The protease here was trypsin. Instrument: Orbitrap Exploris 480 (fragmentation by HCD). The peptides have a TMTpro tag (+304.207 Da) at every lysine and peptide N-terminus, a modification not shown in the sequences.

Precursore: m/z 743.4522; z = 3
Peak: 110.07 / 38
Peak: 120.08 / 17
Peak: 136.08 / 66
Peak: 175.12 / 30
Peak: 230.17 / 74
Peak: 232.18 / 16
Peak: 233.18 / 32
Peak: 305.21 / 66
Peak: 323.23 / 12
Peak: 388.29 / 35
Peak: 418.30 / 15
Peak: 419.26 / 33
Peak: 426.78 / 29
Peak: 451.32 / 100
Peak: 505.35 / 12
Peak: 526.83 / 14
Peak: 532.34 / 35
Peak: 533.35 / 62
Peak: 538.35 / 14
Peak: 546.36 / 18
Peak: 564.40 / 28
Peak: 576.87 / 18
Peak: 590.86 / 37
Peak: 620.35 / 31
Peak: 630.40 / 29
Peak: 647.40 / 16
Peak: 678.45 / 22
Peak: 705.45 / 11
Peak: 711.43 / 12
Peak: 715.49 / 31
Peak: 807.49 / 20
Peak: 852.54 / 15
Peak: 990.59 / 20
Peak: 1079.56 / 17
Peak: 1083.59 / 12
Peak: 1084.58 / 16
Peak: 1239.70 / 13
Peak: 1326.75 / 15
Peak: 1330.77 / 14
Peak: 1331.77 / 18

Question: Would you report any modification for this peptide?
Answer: No modification to report.

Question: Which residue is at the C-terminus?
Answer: Lysine (K).

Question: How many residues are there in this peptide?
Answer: A total of 11 residues.

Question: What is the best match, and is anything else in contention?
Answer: KDLSQLQENLK - near certain

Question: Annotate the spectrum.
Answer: whole tag = 305.21, b2++ = 426.78, y1 = 451.32, b4++ = 526.83, y2 = 564.40, b5++ = 590.86, b6++ = 647.40, y3 = 678.45, b7++ = 711.43, y4 = 807.49, b2 = 852.54

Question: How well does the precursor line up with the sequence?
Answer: The calculated m/z is 743.4525, so the error is -0.4 ppm.

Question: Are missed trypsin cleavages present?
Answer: Missed cleavage count: 1; located after K1.

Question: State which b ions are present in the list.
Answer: b2, b4, b5, b6 and b7.